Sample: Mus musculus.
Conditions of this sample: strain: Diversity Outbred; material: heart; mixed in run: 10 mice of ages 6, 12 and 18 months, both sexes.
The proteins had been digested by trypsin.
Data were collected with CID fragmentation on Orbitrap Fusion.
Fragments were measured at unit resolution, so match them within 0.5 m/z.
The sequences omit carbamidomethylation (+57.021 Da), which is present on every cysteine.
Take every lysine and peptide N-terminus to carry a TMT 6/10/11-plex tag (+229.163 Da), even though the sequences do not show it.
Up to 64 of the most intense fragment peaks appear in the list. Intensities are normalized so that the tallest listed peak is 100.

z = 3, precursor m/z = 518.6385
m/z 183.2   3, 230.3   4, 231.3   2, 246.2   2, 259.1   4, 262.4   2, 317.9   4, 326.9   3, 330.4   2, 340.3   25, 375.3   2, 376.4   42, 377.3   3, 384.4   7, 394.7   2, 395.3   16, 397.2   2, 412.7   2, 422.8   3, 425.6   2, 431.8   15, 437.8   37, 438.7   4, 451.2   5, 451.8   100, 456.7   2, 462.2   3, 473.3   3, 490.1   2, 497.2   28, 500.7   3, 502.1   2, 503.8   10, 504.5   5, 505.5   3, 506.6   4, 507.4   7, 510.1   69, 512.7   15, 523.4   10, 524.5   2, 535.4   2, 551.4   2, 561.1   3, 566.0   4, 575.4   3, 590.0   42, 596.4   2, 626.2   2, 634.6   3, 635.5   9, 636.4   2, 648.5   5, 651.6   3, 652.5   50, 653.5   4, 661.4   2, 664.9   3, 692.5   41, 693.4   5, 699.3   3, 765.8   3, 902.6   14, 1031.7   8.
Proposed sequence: PGPPGGPIEFK
Assignment confidence: 0.99
Modifications: only the fixed ones
Chemical formula: C68[13C]8H118N14[15N]2O18
Calculated monoisotopic mass: 1552.9019 Da
Error: -5.3 ppm
Share of listed intensity explained: 58%
Backbone bonds with an ion: 7 of 10
Protein: Titin (Ttn, A2ASS6)
Species: Mus musculus
Peak annotations:
- b8^2+, 451.8
- y3, 652.5
- y1, 376.4
- b10^2+, 590.0
- b6, 692.5
- b7^2+, 395.3
- y5^2+, 431.8
- prec-H2O^3+, 512.7
- b8 or y6-NH3, 902.6
- y2, 523.4
- b5, 635.5
- b9, 1031.7
- b2, 384.4
- b6 iso1, 693.4
- y3 iso1, 653.5
- y3^2+, 326.9
- y1 iso1, 377.3
- y2^2+, 262.4
- b5 iso1, 636.4
- y2 iso1, 524.5